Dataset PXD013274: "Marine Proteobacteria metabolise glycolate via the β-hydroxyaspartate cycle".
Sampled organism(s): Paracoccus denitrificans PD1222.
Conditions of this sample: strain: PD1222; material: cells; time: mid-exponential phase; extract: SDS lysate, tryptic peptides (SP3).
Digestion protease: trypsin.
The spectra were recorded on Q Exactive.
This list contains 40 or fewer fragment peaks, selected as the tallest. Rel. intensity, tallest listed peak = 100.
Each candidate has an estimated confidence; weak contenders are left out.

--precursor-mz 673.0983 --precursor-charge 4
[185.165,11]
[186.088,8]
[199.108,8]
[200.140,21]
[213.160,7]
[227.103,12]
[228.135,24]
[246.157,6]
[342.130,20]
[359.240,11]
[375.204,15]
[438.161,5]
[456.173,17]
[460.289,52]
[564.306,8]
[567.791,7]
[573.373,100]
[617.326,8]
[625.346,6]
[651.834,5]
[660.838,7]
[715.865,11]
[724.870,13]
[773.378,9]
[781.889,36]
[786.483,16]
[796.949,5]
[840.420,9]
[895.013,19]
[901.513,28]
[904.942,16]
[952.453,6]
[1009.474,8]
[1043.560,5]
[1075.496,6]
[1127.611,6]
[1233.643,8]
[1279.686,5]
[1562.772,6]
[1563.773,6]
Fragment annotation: 246.16 [y2]; 359.24 [y3]; 460.29 [y4]; 573.37 [y5]; 786.48 [y7]; 901.51 [y8]; 1127.61 [y10]; 564.31 [y10++]; 228.14 [b2]; 375.20 [b3]; 625.35 [b5]; 567.79 [b10++]; 1233.64 [b11]; 617.33 [b11++]; 660.84 [b12++]; 724.87 [b13++]; 1562.77 [b14]; 781.89 [b14++]; 952.45 [b17++]; 1009.47 [b18++]; 651.83 [b12-H2O++]; 715.87 [b13-H2O++]; 773.38 [b14-NH3++]; 200.14 [a2]; 185.17 [int. VI-CO]; 199.11 [int. PE-CO]; 213.16 [int. VI]; 227.10 [int. PE]; 342.13 [int. PED]; 456.17 [int. NPED]; 1563.77 [b14 isotope]
Best candidate: LNFIHIDHSGVSQNPEDNVITLAR - 99%
Formula: C117H185N35O38 | Monoisotopic mass: 2688.3620 Da | Precursor mass error: +0.8 ppm | Backbone bonds with an ion: 15 of 23 | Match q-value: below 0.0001 | Protein match: XcbB/CpsF family capsular polysaccharide biosynthesis protein (Pden_5029, A1BC45) | Measured neutral mass: 2688.364 Da | Stretches of unproven order: L1-N2, I4-H5, I6-G10, P15-E16, A23-R24